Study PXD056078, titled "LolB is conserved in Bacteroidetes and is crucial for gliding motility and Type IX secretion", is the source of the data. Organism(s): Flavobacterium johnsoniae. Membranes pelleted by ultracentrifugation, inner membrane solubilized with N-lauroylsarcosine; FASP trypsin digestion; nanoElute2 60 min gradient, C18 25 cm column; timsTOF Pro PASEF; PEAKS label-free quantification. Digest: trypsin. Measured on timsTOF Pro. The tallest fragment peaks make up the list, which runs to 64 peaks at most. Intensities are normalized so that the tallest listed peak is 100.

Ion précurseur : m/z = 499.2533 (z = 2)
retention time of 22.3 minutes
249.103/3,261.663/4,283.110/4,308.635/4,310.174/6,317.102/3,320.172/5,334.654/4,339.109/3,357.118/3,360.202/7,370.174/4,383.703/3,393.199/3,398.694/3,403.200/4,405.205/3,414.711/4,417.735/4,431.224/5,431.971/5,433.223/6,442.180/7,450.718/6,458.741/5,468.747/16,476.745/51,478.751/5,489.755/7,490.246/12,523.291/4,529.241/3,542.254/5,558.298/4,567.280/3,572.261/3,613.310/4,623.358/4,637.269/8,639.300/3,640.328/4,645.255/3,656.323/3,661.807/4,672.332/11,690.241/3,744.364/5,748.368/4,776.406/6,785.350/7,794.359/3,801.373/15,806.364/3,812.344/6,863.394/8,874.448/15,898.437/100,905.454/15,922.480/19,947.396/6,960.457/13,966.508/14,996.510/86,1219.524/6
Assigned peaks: y2 +YK at 310.174, y4 +FT at 558.298, y5 +N at 672.332, y6 +E at 801.373, y7 +P at 898.437, precursor-H2O²⁺ at 490.246
Best candidate: VPENFTYK (confident)
PTMs: none
Theoretical neutral mass: 996.4916 Da
Error: +0.4 ppm
Matched intensity: 25%
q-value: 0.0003
Order not shown by the fragments: F5-T6, Y7-K8